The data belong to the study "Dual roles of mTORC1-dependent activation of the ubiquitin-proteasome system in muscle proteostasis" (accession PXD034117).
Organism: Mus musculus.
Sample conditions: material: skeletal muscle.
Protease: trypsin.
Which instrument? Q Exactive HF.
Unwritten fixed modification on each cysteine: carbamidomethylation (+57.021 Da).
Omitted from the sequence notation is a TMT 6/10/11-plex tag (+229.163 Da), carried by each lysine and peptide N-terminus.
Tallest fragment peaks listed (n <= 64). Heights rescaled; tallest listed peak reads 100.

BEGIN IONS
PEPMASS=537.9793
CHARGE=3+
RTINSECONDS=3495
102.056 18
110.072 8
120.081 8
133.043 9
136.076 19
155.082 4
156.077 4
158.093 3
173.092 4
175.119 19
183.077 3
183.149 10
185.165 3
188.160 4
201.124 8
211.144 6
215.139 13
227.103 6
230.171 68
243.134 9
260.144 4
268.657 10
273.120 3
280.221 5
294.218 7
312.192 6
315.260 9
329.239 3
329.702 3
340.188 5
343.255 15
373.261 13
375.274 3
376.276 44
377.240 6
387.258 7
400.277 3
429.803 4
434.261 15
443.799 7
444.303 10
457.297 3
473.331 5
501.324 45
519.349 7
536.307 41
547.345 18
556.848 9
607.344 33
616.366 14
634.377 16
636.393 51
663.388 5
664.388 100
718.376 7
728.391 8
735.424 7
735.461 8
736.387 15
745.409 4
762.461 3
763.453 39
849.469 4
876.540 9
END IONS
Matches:
  LTGYVLEACK (0.99)
Theoretical neutral mass: 1610.9108 Da
Precursor mass error: +3.3 ppm
Matched intensity: 68%
Cleavages seen: 9 of 9
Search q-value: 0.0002
Protein match: Titin (Ttn, A2ASS6)
Position in protein: 31455-31464
Measured neutral mass: 1610.916 Da
Residues whose order the peaks leave open: none
Annotated peaks:
664.388 b4
230.171 whole tag
636.393 a4
501.324 b3
376.276 y1
536.307 y2
763.453 b5
607.344 y3
136.076 imm Y
102.056 imm E
343.255 b1
736.387 y4
215.139 int LE-CO
444.303 b2
268.657 y2(2+)
243.134 int LE
133.043 imm C(cam)
315.260 a1
876.540 b6
735.461 a5
718.376 y4-H2O
473.331 a3
260.144 y2-NH3(2+)
849.469 y5